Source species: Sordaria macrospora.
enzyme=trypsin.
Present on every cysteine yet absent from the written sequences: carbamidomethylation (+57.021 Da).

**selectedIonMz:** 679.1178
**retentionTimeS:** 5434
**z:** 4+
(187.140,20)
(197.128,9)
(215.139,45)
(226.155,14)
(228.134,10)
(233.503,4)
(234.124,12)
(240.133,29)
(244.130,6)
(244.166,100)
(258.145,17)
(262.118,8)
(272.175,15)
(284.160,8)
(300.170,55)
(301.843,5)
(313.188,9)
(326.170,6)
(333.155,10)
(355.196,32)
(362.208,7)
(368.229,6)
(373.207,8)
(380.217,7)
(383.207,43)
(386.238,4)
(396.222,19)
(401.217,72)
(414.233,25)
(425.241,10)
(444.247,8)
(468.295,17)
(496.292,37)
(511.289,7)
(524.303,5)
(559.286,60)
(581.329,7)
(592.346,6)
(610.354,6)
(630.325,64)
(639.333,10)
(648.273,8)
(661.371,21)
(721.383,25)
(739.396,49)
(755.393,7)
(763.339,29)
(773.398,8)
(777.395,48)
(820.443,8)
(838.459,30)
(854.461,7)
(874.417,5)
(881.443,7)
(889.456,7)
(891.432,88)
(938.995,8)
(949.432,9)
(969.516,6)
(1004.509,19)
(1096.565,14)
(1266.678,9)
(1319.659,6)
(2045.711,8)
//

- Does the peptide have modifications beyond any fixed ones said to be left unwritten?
  No modifications to list.

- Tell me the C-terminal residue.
  Lysine (K).

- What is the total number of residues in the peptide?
  24 residues in total.

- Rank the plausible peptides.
  EKGVPVEVVDTIKDTVINFAWEPK
Confidence: 99%

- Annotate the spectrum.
  - 244.166: y2
- 373.207: y3
- 559.286: y4
- 630.325: y5
- 777.395: y6
- 891.432: y7
- 1004.509: y8
- 1319.659: y11
- 258.145: b2
- 414.233: b4
- 511.289: b5
- 610.354: b6
- 739.396: b7
- 838.459: b8
- 1266.678: b12
- 226.155: y2-H2O
- 355.196: y3-H2O
- 874.417: y7-NH3
- 240.133: b2-H2O
- 396.222: b4-H2O
- 592.346: b6-H2O
- 721.383: b7-H2O
- 820.443: b8-H2O
- 386.238: a4
- 197.128: internal VP
- 215.139: internal TI
- 228.134: internal IN
- 234.124: internal NF-CO
- 244.130: internal KD
- 262.118: internal NF
- 326.170: internal PVE
- 333.155: internal NFA
- 425.241: internal VPVE
- 444.247: internal KDTV
- 524.303: internal PVEVV
- 639.333: internal PVEVVD

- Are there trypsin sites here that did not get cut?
  Cleavage did not occur after K2 and K13; the total is 2.

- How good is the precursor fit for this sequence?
  Theoretical m/z = 679.1166, thus error = +1.7 ppm.

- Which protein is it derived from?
  Eukaryotic translation initiation factor 3 subunit B (PRT1, A0A8S9A3D2), residues 429 to 452.